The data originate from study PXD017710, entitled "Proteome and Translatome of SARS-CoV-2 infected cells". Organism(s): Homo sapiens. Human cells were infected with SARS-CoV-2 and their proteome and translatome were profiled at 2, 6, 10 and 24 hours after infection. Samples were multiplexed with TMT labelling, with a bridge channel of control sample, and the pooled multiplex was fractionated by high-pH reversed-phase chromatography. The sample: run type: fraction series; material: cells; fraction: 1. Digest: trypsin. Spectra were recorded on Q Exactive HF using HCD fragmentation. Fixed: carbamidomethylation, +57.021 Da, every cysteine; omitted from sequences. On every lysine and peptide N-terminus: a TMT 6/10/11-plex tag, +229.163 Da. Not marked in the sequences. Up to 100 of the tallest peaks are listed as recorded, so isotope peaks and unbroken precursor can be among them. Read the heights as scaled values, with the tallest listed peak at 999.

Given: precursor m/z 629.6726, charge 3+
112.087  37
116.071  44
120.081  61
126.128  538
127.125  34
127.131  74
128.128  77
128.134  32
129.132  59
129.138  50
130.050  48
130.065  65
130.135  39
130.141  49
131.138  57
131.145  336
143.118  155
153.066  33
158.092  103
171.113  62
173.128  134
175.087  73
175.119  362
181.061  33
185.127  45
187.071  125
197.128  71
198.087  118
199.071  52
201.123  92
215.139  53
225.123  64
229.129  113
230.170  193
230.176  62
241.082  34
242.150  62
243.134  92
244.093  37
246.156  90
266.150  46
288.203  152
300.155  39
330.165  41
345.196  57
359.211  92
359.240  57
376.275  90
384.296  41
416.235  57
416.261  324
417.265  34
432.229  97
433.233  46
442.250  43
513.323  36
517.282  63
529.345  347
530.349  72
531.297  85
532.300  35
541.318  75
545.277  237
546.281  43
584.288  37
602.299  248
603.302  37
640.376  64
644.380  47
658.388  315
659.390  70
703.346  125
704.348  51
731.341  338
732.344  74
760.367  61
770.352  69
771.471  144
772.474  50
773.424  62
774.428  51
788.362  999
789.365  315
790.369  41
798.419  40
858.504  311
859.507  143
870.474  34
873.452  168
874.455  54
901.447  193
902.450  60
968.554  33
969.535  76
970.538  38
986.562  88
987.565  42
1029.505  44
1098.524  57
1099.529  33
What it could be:
  EGEGEGLQSLEIGIAR - very strong
Mods: only the fixed ones | Precursor mass error: +0.6 ppm | Matched intensity: 84% | Protein: Protein AHNAK2 (AHNAK2, Q8IVF2) | Residues: 449-464 | Neutral mass: 1885.996 Da | Order taken from the database: none
Fragment ions:
112.09  imm R-NH3
126.13  reporter
127.13  reporter
127.13  reporter
128.13  reporter
128.13  reporter
129.13  reporter
129.14  reporter
130.14  reporter
130.14  reporter
131.14  reporter
131.15  reporter
143.12  internal-GL-CO
158.09  y1-NH3
171.11  internal-GL
173.13  internal-SL-CO
175.12  y1
185.13  internal-IA
187.07  internal-GE
201.12  internal-SL
215.14  internal-LE-CO
225.12  internal-LE-H2O
229.13  y2-NH3
230.17  tag ion
242.15  internal-LQ
243.13  internal-LE
244.09  internal-GEG
246.16  y2
300.16  internal-EGL
330.17  internal-SLE
359.21  b1
359.24  y3
416.24  b2
416.26  y4
417.27  y4 iso1
517.28  a3
529.35  y5
530.35  y5 iso1
541.32  y10-H2O(2+)
545.28  b3
546.28  b3 iso1
584.29  b4-H2O
602.30  b4
603.30  b4 iso1
640.38  y6-H2O
658.39  y6
659.39  y6 iso1
703.35  a5
704.35  a5 iso1
731.34  b5
732.34  b5 iso1
760.37  a6
770.35  b6-H2O
771.47  y7
772.47  y7 iso1
788.36  b6
789.37  b6 iso1
790.37  b6 iso2
858.50  y8
859.51  y8 iso1
873.45  a7
874.46  a7 iso1
901.45  b7
902.45  b7 iso1
968.55  y9-H2O
969.54  y9-NH3
970.54  y9-NH3 iso1
986.56  y9
987.57  y9 iso1
1029.51  b8
1098.52  b9-H2O
1099.53  b9-H2O iso1